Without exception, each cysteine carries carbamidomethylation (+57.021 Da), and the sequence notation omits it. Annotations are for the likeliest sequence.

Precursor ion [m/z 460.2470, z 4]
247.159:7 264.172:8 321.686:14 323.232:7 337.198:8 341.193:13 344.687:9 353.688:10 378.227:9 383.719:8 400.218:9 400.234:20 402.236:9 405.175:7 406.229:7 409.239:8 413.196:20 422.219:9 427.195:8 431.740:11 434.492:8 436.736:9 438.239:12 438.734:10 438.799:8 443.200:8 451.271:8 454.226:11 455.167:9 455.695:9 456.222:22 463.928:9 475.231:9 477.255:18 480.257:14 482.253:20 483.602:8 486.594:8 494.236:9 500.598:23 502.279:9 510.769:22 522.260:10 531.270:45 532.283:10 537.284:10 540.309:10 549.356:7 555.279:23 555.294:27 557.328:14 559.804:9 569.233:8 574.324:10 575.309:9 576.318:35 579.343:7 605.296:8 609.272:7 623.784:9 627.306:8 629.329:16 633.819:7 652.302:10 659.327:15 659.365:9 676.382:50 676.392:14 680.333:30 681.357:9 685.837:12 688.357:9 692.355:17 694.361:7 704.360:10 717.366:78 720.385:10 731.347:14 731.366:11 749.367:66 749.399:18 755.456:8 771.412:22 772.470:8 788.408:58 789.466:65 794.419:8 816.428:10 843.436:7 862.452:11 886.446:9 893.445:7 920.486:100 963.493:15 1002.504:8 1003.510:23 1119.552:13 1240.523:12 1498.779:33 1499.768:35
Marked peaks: 341.193 -> y3 +HGK; 456.222 -> y4 +D; 555.294 -> y5 +V; 692.355 -> y6 +H; 749.367 -> y7 +G; 862.452 -> y8 +I; 963.493 -> y9 +T; 482.253 -> y9++; 510.769 -> y10++ +G; 681.357 -> y13++ +LN(deam)I; 1498.779 -> y14 +H; 575.309 -> y16+++ +KP; 477.255 -> b4; 438.239 -> b8++; 749.399 -> b14++; 537.284 -> y5-H2O; 731.366 -> y7-H2O; 1002.504 -> y10-H2O; 1003.510 -> y10-NH3; 480.257 -> b9-NH3++
Putative peptide: NKPHLN(deam)IGTIGHVDHGK
Assignment confidence: very likely, 95%
Molecular formula: C80H128N26O24; Precursor mass error: -0.3 ppm; Explained intensity: 24%; Backbone bonds with an ion: 11 of 16; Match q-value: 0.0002; Source protein: Elongation factor Tu (tuf, A0A3M7TJ53); Protein positions: 9-25; Organism: Chryseobacterium nematophagum; Measured neutral mass: 1836.959 Da; Residues whose order the peaks leave open: K2-P3, L5-I7, H15-K17

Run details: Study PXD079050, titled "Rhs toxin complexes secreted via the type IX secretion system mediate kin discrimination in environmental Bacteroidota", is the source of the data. The sample was sourced from Chryseobacterium nematophagum. Recorded for this sample: material: culture supernatant (secreted proteins); time: overnight culture; extract: TCA precipitation. Enzyme used for proteolysis: trypsin. MS used: timsTOF HT.